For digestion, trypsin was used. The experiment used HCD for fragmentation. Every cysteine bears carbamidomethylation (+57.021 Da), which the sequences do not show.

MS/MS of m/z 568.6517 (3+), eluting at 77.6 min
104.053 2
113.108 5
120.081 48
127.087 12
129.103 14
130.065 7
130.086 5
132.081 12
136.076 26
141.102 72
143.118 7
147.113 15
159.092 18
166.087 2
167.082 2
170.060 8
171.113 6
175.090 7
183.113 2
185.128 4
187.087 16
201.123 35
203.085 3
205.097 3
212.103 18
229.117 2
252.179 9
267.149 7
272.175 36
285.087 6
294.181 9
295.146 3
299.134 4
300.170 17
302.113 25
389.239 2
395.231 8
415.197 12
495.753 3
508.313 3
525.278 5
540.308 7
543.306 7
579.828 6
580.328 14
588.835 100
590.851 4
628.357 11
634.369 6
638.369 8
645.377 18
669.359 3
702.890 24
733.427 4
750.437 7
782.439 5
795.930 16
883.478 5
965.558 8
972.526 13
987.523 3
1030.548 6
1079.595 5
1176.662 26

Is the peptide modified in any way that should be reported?
Negative.

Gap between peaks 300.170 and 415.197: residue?
Observed difference: 115.027. Matching residue: aspartate (D). Residue mass: 115.027.

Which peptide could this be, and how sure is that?
LWDIPNSKEILTFK (near certain)

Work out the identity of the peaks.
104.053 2 ?
113.108 5 ?
120.081 48 immonium F
127.087 12 ?
129.103 14 y1-18
130.065 7 ?
130.086 5 y1-17
132.081 12 ?
136.076 26 ?
141.102 72 ?
143.118 7 ?
147.113 15 y1
159.092 18 immonium W
166.087 2 ?
167.082 2 ?
170.060 8 ?
171.113 6 ?
175.090 7 ?
183.113 2 ?
185.128 4 ?
187.087 16 ?
201.123 35 DI-28 internal
203.085 3 ?
205.097 3 ?
212.103 18 PN internal
229.117 2 DI internal
252.179 9 ?
267.149 7 ?
272.175 36 a2
285.087 6 ?
294.181 9 y2
295.146 3 ?
299.134 4 PNS internal
300.170 17 b2
302.113 25 WD internal
389.239 2 ?
395.231 8 y3
415.197 12 b3
495.753 3 ?
508.313 3 y4
525.278 5 ?
540.308 7 y9(2+)
543.306 7 ?
579.828 6 y10-18(2+)
580.328 14 ?
588.835 100 y10(2+)
590.851 4 ?
628.357 11 ?
634.369 6 ?
638.369 8 ?
645.377 18 y11(2+)
669.359 3 PNSKEI internal
702.890 24 y12(2+)
733.427 4 ?
750.437 7 y6
782.439 5 ?
795.930 16 y13(2+)
883.478 5 ?
965.558 8 y8
972.526 13 ?
987.523 3 ?
1030.548 6 ?
1079.595 5 ?
1176.662 26 y10